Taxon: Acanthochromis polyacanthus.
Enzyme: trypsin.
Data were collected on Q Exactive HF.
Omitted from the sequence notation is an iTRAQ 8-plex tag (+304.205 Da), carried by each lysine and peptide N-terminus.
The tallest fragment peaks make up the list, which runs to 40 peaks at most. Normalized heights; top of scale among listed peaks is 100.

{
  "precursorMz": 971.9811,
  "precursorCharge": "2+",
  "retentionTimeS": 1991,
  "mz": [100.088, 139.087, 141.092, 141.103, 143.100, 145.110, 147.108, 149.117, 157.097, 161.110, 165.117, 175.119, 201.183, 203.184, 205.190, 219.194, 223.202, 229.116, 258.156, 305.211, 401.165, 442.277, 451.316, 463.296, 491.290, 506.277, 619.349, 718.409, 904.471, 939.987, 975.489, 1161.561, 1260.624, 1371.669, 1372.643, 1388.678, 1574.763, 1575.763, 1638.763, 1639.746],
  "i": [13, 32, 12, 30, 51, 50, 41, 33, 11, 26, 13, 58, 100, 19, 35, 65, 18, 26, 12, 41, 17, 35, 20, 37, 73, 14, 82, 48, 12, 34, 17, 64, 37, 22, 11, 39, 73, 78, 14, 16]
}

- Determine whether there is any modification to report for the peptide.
  Yes. Modification list: oxidation on M12.

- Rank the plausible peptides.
  WQVGEQEFEALM[+15.9949]R, very strong

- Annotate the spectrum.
  y1 175.119
y2-CH4SO 258.156
tag ion 305.211
y4-CH4SO 442.277
a1 463.296
b1 491.290
y4 506.277
b2 619.349
b3 718.409
b5 904.471
precursor-CH4SO^2+ 939.987
y8-CH4SO 975.489
y11-CH4SO 1260.624
y12-CH4SO 1388.678